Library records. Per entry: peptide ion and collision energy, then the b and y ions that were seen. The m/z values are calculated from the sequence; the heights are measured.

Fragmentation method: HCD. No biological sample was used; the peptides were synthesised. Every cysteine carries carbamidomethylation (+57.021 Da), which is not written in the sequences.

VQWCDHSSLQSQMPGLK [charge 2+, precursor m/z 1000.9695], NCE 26
228.134 153 b2
414.271 999 y4
545.312 350 y5
689.271 81 b5
760.402 135 y7
794.366 102 y14++
887.406 977 y15++
913.362 117 b7
1088.577 148 y10
1175.609 283 y11
1241.537 274 b10
1312.668 112 y12
1587.668 345 b13

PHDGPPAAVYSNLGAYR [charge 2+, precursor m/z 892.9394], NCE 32
175.119 90 y1
235.119 999 b2
350.146 321 b3
407.167 182 b4
409.219 16 y3
466.241 60 y4
504.220 81 b5
579.325 20 y5
672.310 74 b7
689.859 224 y13++
693.368 22 y6
743.347 82 b8
780.400 100 y7
842.416 71 b9
844.413 330 y16++
943.463 222 y8
1042.532 159 y9
1113.569 196 y10
1184.606 57 y11
1281.659 203 y12
1378.711 235 y13
1435.733 388 y14
1550.760 273 y15

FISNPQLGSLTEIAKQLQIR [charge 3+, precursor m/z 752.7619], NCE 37
175.119 409 y1
261.160 873 b2
288.203 123 y2
348.192 178 b3
393.253 73 y6++
416.262 283 y3
462.235 62 b4
485.314 56 y8++
529.346 402 y4
559.287 68 b5
600.359 165 y10++
656.901 115 y11++
657.404 699 y5
700.417 84 y12++
728.928 550 y13++
785.499 999 y6
849.499 135 y15++
856.536 922 y7
898.025 647 y16++
969.620 568 y8
1098.663 364 y9
1199.711 632 y10
1312.795 261 y11
1399.827 210 y12
1456.848 742 y13
1569.932 409 y14

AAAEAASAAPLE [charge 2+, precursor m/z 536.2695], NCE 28
143.081 76 b2
148.060 427 y1
214.119 80 b3
261.145 114 y2
343.161 119 b4
358.197 999 y3
414.198 115 b5
429.234 140 y4
485.235 93 b6
572.267 116 b7
587.304 38 y6
643.305 190 b8
658.341 27 y7
714.342 317 b9
729.378 21 y8
811.394 40 b10
924.479 30 b11

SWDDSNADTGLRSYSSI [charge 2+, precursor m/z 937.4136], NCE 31
132.102 80 y1
219.134 356 y2
274.119 999 b2
306.166 128 y3
389.146 326 b3
504.173 299 b4
591.205 75 b5
712.362 621 y6
776.285 121 b7
825.446 196 y7
882.468 774 y8
983.516 938 y9
1098.543 930 y10
1169.580 674 y11
1283.623 459 y12
1318.566 107 b12
1370.655 391 y13
1485.682 290 y14
1600.708 512 y15

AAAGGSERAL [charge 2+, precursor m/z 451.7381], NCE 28
132.102 24 y1
143.081 633 b2
203.139 12 y2
214.119 124 b3
271.140 29 b4
288.161 15 y5++
316.672 31 y6++
328.162 10 b5
345.182 31 y7++
350.672 5 b8++
359.240 51 y3
380.701 121 y8++
386.191 12 b9++
416.220 20 y9++
488.283 86 y4
575.315 134 y5
632.336 366 y6
689.358 999 y7
700.337 13 b8
760.395 773 y8
771.374 8 b9
831.432 54 y9

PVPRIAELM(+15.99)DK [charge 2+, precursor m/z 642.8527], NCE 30
147.113 561 y1
197.128 499 b2
262.140 493 y2
409.175 149 y3
450.282 43 b4
522.259 219 y4
544.792 999 y9++
569.800 123 b10++
594.326 57 y10++
722.339 42 y6
763.446 546 b7
835.423 45 y7
876.530 310 b8
1023.566 324 b9
1088.577 624 y9
1138.593 287 b10
1187.645 41 y10

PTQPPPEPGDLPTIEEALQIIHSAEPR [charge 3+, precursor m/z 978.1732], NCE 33
175.119 155 y1
199.108 197 b2
272.172 999 y2
327.166 352 b3
348.675 135 y6++
424.219 237 b4
472.251 164 y4
521.272 73 b5
525.788 120 y9++
559.283 515 y5
617.849 109 y11++
696.342 803 y6
746.891 82 y13++
747.367 165 b7
809.426 642 y7
902.484 212 y16++
922.510 459 y8
1050.569 463 y9
1093.576 283 y20++
1129.552 156 b11
1163.653 187 y10
1206.624 169 y22++
1234.690 157 y11
1255.150 377 y23++
1303.677 187 y24++
1363.733 97 y12
1492.775 107 y13

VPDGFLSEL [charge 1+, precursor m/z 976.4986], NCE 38
132.102 65 y1
197.128 424 b2
312.155 562 b3
348.177 152 y3
369.177 999 b4
461.261 33 y4
516.245 674 b5
629.329 152 b6
716.361 40 b7
845.404 36 b8
877.430 246 y8

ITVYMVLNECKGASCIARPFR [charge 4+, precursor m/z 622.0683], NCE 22
215.139 325 b2
314.207 34 b3
477.271 22 b4
517.922 18 y13+++
539.285 21 y9++
555.936 88 y14+++
567.795 34 y10++
593.631 102 y15+++
608.311 62 b5
626.654 220 y16+++
670.334 413 y17+++
676.341 79 b11++
724.689 798 y18+++
757.711 999 y19+++
791.394 406 y20+++
833.401 47 y14++
889.943 29 y15++

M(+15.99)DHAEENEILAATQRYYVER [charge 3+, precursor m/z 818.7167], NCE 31
175.119 255 y1
263.070 24 b2
400.129 215 b3
471.166 101 b4
486.672 27 b8++
543.214 26 b9++
557.786 19 y8++
566.293 17 y4
593.304 39 y9++
600.208 43 b5
628.823 62 y10++
685.365 75 y11++
729.357 33 y5
741.907 133 y12++
806.428 86 y13++
863.450 235 y14++
927.971 394 y15++
972.336 84 b8
992.492 787 y16++
1028.011 999 y17++
1085.420 31 b9
1096.540 114 y18++
1140.516 19 b19++
1154.054 45 y19++

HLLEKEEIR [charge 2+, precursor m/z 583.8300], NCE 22
175.119 67 y1
251.150 974 b2
288.203 491 y2
364.234 147 b3
417.246 65 y3
458.759 22 y7++
493.277 140 b4
515.301 357 y8++
546.288 86 y4
621.372 61 b5
674.383 143 y5
750.414 35 b6
803.426 225 y6
879.457 386 b7
916.510 999 y7
992.541 42 b8
1029.594 128 y8

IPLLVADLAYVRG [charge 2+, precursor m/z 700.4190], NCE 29
211.144 819 b2
232.140 60 y2
324.228 952 b3
331.209 51 y3
437.312 316 b4
494.272 133 y4
536.381 202 b5
538.809 17 y10++
565.309 208 y5
595.351 11 y11++
607.418 59 b6
643.877 832 y12++
662.903 41 b12++
678.393 287 y6
722.445 92 b7
793.420 343 y7
835.529 20 b8
864.457 999 y8
906.566 22 b9
963.526 864 y9
1069.629 9 b10
1076.610 521 y10
1168.698 5 b11
1189.694 340 y11
1286.747 92 y12